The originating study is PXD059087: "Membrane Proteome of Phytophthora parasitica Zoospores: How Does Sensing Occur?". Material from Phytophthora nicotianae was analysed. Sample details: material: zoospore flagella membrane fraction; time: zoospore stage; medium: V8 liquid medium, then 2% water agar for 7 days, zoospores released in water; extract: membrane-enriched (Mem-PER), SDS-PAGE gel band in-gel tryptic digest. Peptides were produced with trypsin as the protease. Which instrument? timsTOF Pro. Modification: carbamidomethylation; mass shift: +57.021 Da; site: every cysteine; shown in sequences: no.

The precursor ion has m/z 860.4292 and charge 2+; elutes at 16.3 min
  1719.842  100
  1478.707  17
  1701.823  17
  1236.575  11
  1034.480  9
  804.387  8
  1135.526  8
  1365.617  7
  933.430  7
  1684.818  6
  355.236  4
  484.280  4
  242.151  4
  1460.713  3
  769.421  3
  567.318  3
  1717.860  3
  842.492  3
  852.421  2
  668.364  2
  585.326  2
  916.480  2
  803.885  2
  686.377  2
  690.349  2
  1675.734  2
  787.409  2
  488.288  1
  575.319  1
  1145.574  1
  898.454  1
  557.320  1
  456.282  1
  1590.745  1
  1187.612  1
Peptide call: LQIETTTENDSNINK (prob. 0.99)
PTMs: none | Theoretical neutral mass: 1718.8323 Da | Precursor mass error: +6.7 ppm | Intensity explained: 82% | Bonds covered: 11 of 14 | Specificity: one end was not made by the enzyme | Stretches of unproven order: N12-K15
Peak assignments:
  1719.842 parent
  1478.707 y13
  1236.575 y11
  1034.480 y9
  804.387 y7
  1135.526 y10
  1365.617 y12
  933.430 y8
  355.236 b3
  484.280 b4
  242.151 b2
  769.421 b7-H2O
  567.318 b5-H2O
  668.364 b6-H2O
  585.326 b5
  803.885 y14++
  686.377 b6
  690.349 y6
  488.288 y4
  575.319 y5
  898.454 b8-H2O
  456.282 a4